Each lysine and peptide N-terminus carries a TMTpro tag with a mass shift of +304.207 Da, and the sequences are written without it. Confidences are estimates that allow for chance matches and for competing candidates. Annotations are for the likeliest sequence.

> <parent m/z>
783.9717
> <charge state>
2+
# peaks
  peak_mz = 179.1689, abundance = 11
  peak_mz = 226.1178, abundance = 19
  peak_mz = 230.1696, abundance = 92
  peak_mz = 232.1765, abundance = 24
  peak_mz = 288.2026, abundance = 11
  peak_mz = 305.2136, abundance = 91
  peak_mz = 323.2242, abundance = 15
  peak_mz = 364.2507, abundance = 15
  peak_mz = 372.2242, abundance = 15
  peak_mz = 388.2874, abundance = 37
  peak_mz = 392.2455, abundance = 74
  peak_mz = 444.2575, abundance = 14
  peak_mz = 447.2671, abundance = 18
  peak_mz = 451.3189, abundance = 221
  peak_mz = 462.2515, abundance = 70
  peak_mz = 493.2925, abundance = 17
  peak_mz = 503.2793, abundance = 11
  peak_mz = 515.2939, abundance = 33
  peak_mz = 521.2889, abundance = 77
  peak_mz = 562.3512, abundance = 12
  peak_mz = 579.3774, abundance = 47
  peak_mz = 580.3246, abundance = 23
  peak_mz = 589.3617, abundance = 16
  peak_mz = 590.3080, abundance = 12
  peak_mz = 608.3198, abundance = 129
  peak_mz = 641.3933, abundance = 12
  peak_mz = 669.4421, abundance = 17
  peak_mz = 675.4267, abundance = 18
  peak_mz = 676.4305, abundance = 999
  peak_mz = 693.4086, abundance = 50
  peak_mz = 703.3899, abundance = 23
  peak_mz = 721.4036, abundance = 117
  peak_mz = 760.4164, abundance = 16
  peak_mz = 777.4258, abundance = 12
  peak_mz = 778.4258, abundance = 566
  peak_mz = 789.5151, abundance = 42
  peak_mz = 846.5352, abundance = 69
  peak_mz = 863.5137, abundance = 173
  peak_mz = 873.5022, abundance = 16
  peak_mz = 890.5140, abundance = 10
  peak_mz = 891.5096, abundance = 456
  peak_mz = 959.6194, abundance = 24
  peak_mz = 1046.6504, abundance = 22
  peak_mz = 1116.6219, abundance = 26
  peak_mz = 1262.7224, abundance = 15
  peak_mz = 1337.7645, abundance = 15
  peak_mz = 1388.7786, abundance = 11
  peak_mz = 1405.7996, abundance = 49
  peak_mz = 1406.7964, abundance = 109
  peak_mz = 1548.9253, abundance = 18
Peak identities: {"y1": 451.32, "y2": 579.38, "y3": 676.43, "y4": 789.52, "y5": 846.54, "y6": 959.62, "y7": 1046.65, "b1": 392.25, "b2": 521.29, "b3": 608.32, "b4": 721.40, "b5": 778.43, "b6": 891.51, "b8": 1116.62, "y2-NH3": 562.35, "b2-H2O": 503.28, "b3-H2O": 590.31, "b4-H2O": 703.39, "b5-H2O": 760.42, "b6-H2O": 873.50, "a1": 364.25, "a2": 493.29, "a3": 580.32, "a4": 693.41, "a6": 863.51, "int. PQ": 226.12, "tag ion": 305.21}
Possible identities:
  SESLGIPQK (99%)
PTMs: only the fixed ones; Elemental formula: C57[13C]14H121N13[15N]4O21; Bonds covered: 8 of 8; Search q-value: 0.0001; Observed mass: 1565.929 Da; Residues whose order the peaks leave open: none

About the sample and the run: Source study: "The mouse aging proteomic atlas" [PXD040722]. The sample is from Mus musculus. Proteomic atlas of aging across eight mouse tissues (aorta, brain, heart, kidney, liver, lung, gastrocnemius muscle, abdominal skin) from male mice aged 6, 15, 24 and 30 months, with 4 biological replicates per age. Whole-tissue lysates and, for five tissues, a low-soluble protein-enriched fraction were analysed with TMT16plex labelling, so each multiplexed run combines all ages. Recorded for this sample: strain: C57BL/6J; genotype: wild type; mixed in run: ages 6, 15, 24 and 30 months. The peptides result from digestion with trypsin. Run on Orbitrap Fusion Lumos.